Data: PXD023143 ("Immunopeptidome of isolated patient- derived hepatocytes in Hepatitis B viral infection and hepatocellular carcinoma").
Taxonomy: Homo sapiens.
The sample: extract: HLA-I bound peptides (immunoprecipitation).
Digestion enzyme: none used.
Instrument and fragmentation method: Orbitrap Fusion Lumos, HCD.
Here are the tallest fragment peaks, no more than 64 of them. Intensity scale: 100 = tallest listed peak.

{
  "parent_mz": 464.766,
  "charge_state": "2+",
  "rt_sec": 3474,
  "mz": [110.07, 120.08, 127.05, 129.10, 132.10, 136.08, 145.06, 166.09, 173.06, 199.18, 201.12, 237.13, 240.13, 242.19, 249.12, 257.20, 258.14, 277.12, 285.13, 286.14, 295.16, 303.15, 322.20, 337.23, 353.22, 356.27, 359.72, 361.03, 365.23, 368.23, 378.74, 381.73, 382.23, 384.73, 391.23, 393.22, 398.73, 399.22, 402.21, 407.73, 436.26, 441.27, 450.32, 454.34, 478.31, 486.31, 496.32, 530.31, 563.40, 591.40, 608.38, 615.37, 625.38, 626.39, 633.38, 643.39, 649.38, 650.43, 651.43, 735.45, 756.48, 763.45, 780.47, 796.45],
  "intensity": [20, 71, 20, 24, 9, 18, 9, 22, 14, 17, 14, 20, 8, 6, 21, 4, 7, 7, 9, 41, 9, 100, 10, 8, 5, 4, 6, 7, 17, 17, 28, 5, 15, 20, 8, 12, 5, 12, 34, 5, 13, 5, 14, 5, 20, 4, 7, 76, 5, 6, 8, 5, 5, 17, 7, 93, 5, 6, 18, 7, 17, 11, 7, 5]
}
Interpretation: GDIIKVHF [99%]
PTMs: none | Elemental formula: C44H69N11O11 | Matched intensity: 67% | Backbone bonds with an ion: 7 of 7 | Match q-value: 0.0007 | Protein: Coagulation factor V (F5, P12259) | Organism: Homo sapiens | Neutral mass: 927.517 Da
Fragment annotation: 110.07 [immonium H]; 120.08 [immonium F]; 145.06 [a2]; 166.09 [y1]; 173.06 [b2]; 237.13 [VH internal]; 242.19 [IK internal]; 258.14 [a3]; 285.13 [y2-H2O]; 286.14 [b3]; 303.15 [y2]; 322.20 [y5^2+]; 365.23 [KVH internal]; 378.74 [y6^2+]; 382.23 [b7^2+]; 399.22 [b4]; 402.21 [y3]; 436.26 [y7^2+]; 454.34 [IIKV internal]; 478.31 [IKVH internal]; 530.31 [y4]; 608.38 [b6-H2O]; 626.39 [b6]; 643.39 [y5]; 735.45 [a7]; 756.48 [y6]; 763.45 [b7]